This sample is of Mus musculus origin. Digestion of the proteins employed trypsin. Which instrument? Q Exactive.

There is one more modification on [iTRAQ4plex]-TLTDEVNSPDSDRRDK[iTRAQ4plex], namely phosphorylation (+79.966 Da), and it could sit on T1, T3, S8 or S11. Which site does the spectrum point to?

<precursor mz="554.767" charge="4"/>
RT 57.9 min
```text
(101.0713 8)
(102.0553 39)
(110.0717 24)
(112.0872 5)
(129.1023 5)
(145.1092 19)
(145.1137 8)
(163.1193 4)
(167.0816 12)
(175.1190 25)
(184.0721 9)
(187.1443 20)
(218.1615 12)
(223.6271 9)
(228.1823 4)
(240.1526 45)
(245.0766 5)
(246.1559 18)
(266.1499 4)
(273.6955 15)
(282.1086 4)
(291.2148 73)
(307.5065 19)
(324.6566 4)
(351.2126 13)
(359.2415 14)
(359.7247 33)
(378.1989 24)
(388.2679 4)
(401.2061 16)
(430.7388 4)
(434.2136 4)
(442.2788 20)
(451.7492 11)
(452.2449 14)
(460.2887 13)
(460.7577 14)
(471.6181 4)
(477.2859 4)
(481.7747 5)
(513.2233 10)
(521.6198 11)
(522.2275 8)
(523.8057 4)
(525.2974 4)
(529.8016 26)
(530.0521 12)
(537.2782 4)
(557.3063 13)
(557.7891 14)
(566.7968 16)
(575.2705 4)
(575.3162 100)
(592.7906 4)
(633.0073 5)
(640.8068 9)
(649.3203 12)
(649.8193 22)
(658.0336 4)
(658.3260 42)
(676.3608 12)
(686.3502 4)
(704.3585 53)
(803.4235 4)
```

Modification at S8 explains y_6³⁺ at 307.5065, y_8³⁺ at 378.1989 and y_8²⁺ at 566.7968; modification at S11 does not. Checked against b_3 at 460.2887, b_4 at 575.3162 and b_5 at 704.3585: S8 fits, no fit for T3. S8, not T1, is consistent with b_1 at 246.1559, b_4 at 575.3162 and b_5 at 704.3585. Modification site S8, peptide [iTRAQ4plex]-TLTDEVNS[Phospho]PDSDRRDK[iTRAQ4plex].

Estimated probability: 85%
Other candidates: [iTRAQ4plex]-TLTDEVNSPDS[Phospho]DRRDK[iTRAQ4plex] (confidence 10%)
Fragment ions (best match): imm. E 102.0553, imm. R-NH3 112.0872, tag ion 145.1092, a_1 218.1615, y_4³⁺ 240.1526, int DE 245.0766, b_1 246.1559, y_1 291.2148, y_6³⁺ 307.5065, y_4-NH3²⁺ 351.2126, b_2 359.2415, y_4²⁺ 359.7247, y_8³⁺ 378.1989, b_3-H2O 442.2788, y_6-H2O²⁺ 451.7492, y_6-NH3²⁺ 452.2449, b_3 460.2887, y_6²⁺ 460.7577, b_4-H2O 557.3063, y_8-H2O²⁺ 557.7891, y_8²⁺ 566.7968, b_4 575.3162, y_10-H3PO4²⁺ 658.3260, a_5 676.3608, b_5-H2O 686.3502, b_5 704.3585, b_6 803.4235